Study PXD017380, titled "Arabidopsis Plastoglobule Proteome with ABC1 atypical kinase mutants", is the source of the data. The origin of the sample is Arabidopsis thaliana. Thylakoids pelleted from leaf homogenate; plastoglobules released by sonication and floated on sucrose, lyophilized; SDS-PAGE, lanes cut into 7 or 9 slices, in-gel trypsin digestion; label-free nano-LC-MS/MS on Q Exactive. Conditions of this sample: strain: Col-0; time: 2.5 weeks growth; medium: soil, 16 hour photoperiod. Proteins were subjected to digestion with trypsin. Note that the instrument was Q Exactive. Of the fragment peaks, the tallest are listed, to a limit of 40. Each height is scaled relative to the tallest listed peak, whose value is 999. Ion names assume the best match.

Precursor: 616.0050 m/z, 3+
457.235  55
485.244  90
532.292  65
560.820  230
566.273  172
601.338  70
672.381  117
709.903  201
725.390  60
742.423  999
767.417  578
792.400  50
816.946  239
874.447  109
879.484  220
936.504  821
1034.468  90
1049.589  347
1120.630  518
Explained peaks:
532.292	y(6)
742.423	y(8) +PL
879.484	y(9) +H
936.504	y(10) +G
1049.589	y(11) +I
1120.630	y(12) +A
560.820	y(12)^2+
709.903	y(16)^2+
767.417	y(17)^2+ +N[+0.9840]
816.946	y(18)^2+ +V
485.244	b(5)
725.390	y(8)-NH3
672.381	y(15)-H2O^2+
792.400	b(18)-NH3^2+
ID: VNVN[+0.9840]GGAIAIGHPLGATGAR
Confidence: near certain
Alternatives: none
Modifications: deamidation on N4
Calculated monoisotopic mass: 1844.9857 Da
Precursor mass error: +4.0 ppm
Intensity explained: 90%
Backbone bonds with an ion: 10 of 19
Observed mass: 1844.993 Da
Order not shown by the fragments: V1-N2, G6-I8, P13-L14, G15-R20